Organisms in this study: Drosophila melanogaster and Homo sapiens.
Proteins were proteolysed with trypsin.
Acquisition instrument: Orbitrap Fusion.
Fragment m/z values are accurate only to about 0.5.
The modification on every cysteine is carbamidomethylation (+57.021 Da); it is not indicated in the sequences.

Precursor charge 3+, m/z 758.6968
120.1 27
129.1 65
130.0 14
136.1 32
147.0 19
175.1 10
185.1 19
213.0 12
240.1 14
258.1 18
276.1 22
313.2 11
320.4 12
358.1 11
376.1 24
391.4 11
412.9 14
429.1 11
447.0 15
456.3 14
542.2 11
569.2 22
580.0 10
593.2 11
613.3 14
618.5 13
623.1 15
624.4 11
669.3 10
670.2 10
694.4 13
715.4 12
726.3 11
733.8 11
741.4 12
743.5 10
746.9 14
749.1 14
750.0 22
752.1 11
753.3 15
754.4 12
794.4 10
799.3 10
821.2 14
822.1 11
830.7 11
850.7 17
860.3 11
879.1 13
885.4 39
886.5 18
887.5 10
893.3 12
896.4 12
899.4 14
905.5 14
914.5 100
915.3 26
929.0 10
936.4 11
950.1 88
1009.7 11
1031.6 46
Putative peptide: DPYAGAGRPSTSGSASQDLSPPR 0.99
PTMs: none
Molecular formula: C94H148N30O36
Monoisotopic mass: 2273.0673 Da
Mass error: +0.6 ppm
Matched intensity: 43%
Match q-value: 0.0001
Source protein: Protein hairless (H, Q02308)
Protein positions: 764-786
Taxon: Drosophila melanogaster
Measured neutral mass: 2273.069 Da
Assignments:
* 914.5 = y19²⁺
* 950.1 = y20²⁺
* 1031.6 = y21²⁺
* 885.4 = b9
* 136.1 = Y immonium
* 376.1 = b3
* 569.2 = y5
* 185.1 = a2 or y3²⁺
* 886.5 = b9 13C
* 850.7 = y17²⁺
* 447.0 = b4
* 899.4 = y8
* 456.3 = y4
* 213.0 = b2
* 358.1 = b3-H2O
* 429.1 = b4-H2O
* 175.1 = y1
* 794.4 = y7-H2O